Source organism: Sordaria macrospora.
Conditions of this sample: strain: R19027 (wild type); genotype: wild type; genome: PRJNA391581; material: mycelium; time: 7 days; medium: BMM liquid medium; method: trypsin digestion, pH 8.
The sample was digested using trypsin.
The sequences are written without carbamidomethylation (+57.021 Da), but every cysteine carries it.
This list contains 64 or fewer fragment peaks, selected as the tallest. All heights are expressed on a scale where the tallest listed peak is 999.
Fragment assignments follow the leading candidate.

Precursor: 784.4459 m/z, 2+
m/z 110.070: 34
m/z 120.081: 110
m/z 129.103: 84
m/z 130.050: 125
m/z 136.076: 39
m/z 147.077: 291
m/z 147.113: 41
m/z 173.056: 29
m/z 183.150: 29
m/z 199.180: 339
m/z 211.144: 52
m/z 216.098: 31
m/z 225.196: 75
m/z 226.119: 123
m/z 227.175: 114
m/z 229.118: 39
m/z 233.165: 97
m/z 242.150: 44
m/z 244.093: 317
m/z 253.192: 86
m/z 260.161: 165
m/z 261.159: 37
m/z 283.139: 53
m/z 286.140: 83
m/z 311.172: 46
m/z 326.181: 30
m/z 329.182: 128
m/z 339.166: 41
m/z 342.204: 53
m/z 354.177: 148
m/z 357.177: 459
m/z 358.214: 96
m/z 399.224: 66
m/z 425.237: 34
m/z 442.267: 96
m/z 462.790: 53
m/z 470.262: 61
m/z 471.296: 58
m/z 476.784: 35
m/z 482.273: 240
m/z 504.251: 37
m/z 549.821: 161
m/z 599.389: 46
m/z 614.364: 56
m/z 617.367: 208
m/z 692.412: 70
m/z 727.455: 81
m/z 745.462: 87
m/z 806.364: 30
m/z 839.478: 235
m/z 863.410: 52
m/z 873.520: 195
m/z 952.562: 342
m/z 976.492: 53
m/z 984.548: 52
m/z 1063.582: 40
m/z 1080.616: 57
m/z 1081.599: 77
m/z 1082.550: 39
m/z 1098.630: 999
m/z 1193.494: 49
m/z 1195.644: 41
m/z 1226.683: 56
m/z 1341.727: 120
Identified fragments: y(10) at 1098.630 | IDGA internal at 357.177 | a(2) at 199.180 | DGA internal at 244.093 | y(1) at 147.077 | PQGAK internal at 482.273 | y(5) at 617.367 | y(8) at 873.520 | y(2) at 260.161 | y(10)++ at 549.821 | GAPQ internal at 354.177 | y(1)-NH3 at 130.050 | PQ internal at 226.119 | y(13) at 1341.727 | b(2) at 227.175 | imm. F at 120.081 | LF-CO internal at 233.165 | a(5) at 442.267 | PLF internal at 358.214 | y(6) at 745.462 | IDG internal at 286.140 | y(10)-NH3 at 1081.599 | b(4) at 399.224 | b(5) at 470.262 | PLFI internal at 471.296 | y(12) at 1226.683 | b(3) at 342.204 | PQG internal at 283.139 | y(9)-NH3 at 984.548 | PL internal at 211.144 | y(2)-H2O at 242.150 | ID internal at 229.118 | LF internal at 261.159 | PL-CO internal at 183.150 | DG internal at 173.056
Ranked matches:
#1 IIDGAPQGAKPLFIQ (secure)
Elemental formula: C73H118N18O20 | Precursor mass error: +0.2 ppm | Backbone bonds with an ion: 9 of 14 | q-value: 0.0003 | Protein: Presequence protease, mitochondrial (SMACR_03974, A0A8S9A2H5) | Residues: 544-558 | Organism: Sordaria macrospora | Termini: one end was not made by the enzyme | Stretches of unproven order: P6-Q7, G8-A9, P11-F13